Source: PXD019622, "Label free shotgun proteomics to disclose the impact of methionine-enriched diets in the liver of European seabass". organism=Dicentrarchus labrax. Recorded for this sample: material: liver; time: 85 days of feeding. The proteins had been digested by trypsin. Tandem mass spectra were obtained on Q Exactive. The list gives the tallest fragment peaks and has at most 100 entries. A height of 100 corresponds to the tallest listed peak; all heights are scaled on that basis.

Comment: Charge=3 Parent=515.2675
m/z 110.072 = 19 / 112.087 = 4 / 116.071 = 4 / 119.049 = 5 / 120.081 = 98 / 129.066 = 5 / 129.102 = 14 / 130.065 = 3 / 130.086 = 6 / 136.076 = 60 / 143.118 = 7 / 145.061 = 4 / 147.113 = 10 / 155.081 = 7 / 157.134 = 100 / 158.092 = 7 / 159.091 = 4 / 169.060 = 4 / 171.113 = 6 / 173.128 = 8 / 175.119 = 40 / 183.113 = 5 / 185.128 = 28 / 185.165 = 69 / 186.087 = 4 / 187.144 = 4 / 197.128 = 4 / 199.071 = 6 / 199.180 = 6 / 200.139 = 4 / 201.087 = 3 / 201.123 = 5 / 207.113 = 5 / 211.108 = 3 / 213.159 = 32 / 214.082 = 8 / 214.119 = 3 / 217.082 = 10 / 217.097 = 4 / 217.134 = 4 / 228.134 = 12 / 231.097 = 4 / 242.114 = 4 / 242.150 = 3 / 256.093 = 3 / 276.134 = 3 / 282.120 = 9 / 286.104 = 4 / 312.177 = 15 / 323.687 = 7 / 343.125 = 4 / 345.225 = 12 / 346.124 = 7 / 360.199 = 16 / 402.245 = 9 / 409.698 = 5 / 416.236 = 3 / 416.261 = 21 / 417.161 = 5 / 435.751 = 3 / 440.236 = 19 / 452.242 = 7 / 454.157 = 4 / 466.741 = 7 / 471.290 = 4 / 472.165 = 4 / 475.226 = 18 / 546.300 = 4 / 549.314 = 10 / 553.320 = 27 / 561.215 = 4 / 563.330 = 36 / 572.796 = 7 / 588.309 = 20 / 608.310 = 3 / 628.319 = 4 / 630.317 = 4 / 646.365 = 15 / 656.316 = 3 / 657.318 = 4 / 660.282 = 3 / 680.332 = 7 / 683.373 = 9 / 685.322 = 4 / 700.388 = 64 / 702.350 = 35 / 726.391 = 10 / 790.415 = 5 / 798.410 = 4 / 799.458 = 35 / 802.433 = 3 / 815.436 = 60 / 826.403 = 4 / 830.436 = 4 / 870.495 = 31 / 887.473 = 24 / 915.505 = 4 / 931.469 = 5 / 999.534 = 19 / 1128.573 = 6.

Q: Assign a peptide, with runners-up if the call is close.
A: ALGSSEEAVFLQHR
Match confidence: high
Next best: none

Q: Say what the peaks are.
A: 110.07 = immonium H; 112.09 = immonium R-NH3; 120.08 = immonium F; 143.12 = internal-LG-CO; 145.06 = internal-GS; 157.13 = a2; 158.09 = y1-NH3; 171.11 = internal-LG; 175.12 = y1; 185.13 = b2; 199.07 = internal-SE-H2O; 201.09 = internal-EA; 217.08 = internal-SE; 242.15 = b3; 312.18 = y2; 346.12 = internal-SEE; 417.16 = internal-SEEA; 435.75 = y7++; 440.24 = y3; 553.32 = y4; 608.31 = y10++; 680.33 = y12++; 700.39 = y5; 799.46 = y6; 870.50 = y7; 999.53 = y8; 1128.57 = y9
Likely co-fragmented peptide: LVLNIDNAR/2 at m/z 514.30, with 213.16 = b2; 360.20 = y3; 475.23 = y4; 588.31 = y5; 702.35 = y6; 815.44 = y7